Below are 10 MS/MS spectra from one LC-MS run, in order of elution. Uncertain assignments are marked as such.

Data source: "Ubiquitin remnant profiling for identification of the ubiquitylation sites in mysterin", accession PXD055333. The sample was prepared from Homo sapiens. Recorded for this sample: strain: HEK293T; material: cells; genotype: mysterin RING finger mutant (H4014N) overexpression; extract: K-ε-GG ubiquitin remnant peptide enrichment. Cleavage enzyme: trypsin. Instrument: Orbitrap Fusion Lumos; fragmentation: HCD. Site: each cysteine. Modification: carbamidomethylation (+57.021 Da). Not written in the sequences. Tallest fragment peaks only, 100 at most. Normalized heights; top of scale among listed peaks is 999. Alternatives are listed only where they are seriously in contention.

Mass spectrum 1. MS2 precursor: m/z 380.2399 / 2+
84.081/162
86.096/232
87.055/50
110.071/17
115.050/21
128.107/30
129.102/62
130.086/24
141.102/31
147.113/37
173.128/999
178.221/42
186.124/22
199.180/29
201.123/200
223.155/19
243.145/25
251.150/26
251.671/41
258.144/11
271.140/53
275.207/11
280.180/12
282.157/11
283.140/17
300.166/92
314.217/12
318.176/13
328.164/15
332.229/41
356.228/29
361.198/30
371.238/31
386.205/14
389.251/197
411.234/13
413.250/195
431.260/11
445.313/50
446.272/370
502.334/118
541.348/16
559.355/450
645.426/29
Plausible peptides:
1. SILGNKK [0.80]
Annotated peaks: 84.08 Imm-K-NH3; 86.10 Imm-L/I; 87.06 Imm-N; 129.10 y1-H2O; 130.09 y1-NH3; 147.11 y1; 173.13 a2; 201.12 b2; 243.15 internal NK; 275.21 y2; 280.18 y5²⁺; 300.17 internal GNK; 371.24 prec-H2O²⁺; 389.25 y3; 413.25 internal LGNK; 446.27 y4; 559.36 y5

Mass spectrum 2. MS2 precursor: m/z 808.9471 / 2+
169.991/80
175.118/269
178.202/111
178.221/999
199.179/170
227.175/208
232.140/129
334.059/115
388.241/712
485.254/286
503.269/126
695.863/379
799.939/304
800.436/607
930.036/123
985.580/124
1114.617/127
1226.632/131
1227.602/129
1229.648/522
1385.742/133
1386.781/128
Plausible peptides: none found

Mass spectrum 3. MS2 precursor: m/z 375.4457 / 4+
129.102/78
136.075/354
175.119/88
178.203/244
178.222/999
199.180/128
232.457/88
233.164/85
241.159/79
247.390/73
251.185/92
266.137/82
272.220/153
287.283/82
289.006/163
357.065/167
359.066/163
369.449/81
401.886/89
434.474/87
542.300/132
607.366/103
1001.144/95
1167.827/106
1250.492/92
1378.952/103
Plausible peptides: unknown

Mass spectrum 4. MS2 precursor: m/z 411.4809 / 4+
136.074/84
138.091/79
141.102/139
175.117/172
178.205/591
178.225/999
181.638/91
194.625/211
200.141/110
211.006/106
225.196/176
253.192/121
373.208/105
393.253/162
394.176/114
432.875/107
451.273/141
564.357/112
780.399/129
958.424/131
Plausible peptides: not identified

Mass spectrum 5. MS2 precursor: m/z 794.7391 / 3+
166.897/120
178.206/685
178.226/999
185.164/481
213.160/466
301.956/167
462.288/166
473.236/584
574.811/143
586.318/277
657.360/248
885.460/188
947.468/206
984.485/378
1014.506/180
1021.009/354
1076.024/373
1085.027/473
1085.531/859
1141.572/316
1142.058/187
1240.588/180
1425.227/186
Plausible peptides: unknown

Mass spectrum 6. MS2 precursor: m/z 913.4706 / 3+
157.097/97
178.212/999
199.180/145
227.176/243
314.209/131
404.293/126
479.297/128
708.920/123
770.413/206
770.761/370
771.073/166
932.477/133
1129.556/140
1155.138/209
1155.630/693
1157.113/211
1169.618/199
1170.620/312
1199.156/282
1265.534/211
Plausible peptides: no peptide assigned

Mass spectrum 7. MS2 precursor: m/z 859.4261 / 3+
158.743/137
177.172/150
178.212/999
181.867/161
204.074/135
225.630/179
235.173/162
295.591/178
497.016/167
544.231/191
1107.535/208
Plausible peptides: unidentified

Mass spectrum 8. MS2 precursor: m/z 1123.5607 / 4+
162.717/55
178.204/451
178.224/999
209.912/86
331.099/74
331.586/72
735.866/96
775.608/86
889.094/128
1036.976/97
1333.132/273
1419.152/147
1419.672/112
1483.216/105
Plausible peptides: no peptide assigned

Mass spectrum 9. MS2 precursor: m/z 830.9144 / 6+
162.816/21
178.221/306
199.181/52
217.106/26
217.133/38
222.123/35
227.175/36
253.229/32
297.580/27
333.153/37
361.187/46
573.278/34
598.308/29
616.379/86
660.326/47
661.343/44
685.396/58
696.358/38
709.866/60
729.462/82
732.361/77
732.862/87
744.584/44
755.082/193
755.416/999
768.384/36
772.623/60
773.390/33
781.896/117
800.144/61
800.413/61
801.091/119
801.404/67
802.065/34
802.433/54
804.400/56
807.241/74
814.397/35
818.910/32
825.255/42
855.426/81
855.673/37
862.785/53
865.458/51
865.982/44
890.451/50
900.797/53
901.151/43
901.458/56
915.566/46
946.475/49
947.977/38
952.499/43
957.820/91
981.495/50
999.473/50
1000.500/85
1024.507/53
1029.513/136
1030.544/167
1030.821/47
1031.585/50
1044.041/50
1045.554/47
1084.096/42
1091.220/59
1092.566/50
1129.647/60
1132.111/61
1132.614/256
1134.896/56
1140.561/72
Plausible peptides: not identified

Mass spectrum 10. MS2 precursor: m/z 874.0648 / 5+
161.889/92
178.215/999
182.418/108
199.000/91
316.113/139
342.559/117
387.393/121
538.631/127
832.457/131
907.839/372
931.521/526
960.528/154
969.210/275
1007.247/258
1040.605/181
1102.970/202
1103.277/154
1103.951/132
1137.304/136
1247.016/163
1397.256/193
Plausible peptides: unidentified